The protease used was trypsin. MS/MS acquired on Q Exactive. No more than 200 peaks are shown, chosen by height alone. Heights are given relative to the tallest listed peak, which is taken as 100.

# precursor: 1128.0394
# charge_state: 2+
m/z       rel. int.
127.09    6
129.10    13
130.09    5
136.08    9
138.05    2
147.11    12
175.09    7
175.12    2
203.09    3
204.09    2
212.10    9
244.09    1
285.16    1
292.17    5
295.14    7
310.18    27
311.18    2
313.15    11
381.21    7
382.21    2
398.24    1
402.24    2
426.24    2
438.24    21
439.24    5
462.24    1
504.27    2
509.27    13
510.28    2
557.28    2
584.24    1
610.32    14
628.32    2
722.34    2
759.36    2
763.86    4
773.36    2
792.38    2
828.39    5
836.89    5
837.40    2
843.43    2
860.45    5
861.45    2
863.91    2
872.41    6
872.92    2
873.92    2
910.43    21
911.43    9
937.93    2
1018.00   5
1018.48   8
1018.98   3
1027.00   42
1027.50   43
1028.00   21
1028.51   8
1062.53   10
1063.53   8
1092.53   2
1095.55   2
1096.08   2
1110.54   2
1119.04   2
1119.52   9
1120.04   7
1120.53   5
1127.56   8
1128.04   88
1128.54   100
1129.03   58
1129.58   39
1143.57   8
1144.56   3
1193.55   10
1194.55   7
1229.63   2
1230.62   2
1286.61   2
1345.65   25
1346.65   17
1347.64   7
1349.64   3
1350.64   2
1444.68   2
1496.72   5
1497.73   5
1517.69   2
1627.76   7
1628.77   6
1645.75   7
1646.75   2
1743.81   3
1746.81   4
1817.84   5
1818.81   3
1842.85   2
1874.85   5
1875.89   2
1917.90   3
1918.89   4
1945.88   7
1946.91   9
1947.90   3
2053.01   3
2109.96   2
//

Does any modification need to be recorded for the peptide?
Negative.

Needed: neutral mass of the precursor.
Computed: 2254.064 Da. Method: (m/z − 1.00728) × 2.

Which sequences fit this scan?
AMPNTLMFRPADGNETAGAYK [very strong]

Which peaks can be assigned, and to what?
y1-H2O+ = 129.10, y1-NH3+ = 130.09, immonium Y = 136.08, y1+ = 147.11, a2+ = 175.09, b2+ = 203.09, internal PN = 212.10, internal NE = 244.09, y2-H2O+ = 292.17, internal PNT-H2O = 295.14, y2+ = 310.18, y2+ M+1 = 311.18, internal PNT = 313.15, y3+ = 381.21, y3+ M+1 = 382.21, internal PNTL = 426.24, y4+ = 438.24, y4+ M+1 = 439.24, y5+ = 509.27, y5+ M+1 = 510.28, internal PNTLM = 557.28, y6+ = 610.32, y7-NH3+ = 722.34, y9+ = 910.43, y9+ M+1 = 911.43, b18++ = 937.93, y19-H2O++ = 1018.00, y19-NH3++ = 1018.48, y19-NH3++ M+1 = 1018.98, y19++ = 1027.00, y19++ M+1 = 1027.50, y19++ M+2 = 1028.00, b9+ = 1062.53, b9+ M+1 = 1063.53, y20++ = 1092.53, p-H2O++ = 1119.04, p-NH3++ = 1119.52, p++ = 1128.04, p++ M+1 = 1128.54, p++ M+2 = 1129.03, y12+ = 1193.55, y12+ M+1 = 1194.55, b11+ = 1230.62, b12+ = 1345.65, b12+ M+1 = 1346.65, b12+ M+2 = 1347.64, y13+ = 1349.64, y14+ = 1496.72, y14+ M+1 = 1497.73, y15+ = 1627.76, y15+ M+1 = 1628.77, b15+ = 1645.75, b15+ M+1 = 1646.75, b16+ = 1746.81, b17+ = 1817.84, b18+ = 1874.85